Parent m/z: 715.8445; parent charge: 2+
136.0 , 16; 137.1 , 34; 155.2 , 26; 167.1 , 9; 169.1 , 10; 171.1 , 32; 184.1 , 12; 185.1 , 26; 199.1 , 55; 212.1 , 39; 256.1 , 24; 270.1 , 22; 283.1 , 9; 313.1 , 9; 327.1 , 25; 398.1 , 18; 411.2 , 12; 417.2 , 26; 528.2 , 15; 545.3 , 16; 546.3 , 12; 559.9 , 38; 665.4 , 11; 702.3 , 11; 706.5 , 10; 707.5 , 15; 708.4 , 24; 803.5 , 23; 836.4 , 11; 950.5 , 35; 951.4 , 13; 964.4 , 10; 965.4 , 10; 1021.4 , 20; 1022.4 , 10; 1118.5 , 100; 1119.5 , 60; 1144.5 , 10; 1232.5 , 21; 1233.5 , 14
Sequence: TPNPANQYQFDK(+8)
Estimated confidence: 99%
Modifications: a heavy SILAC label on K12 | Chemical formula: C57[13C]6H91N15[15N]2O21 | Error: +1.9 ppm | Measured neutral mass: 1429.674 Da | Order not fixed by the main ion series: none
Peak annotations:
- y1, 155.2
- y2, 270.1
- y3, 417.2
- y4, 545.3
- y5, 708.4
- y6, 836.4
- y7, 950.5
- y8, 1021.4
- y9, 1118.5
- y9++, 559.9
- y10, 1232.5
- y11++, 665.4
- b2, 199.1
- b3, 313.1
- y1-H2O, 137.1
- y4-NH3, 528.2
- b10-NH3, 1144.5
- a2, 171.1
- imm. Y, 136.0
- y7 M+1, 951.4
- y8 M+1, 1022.4
- y9 M+1, 1119.5
- y10 M+1, 1233.5

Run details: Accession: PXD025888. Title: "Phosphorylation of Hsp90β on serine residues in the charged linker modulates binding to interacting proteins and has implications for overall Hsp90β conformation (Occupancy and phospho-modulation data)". Sample from Homo sapiens. The data come from Orbitrap Fusion. MS2 resolution: low (0.5 m/z tolerance).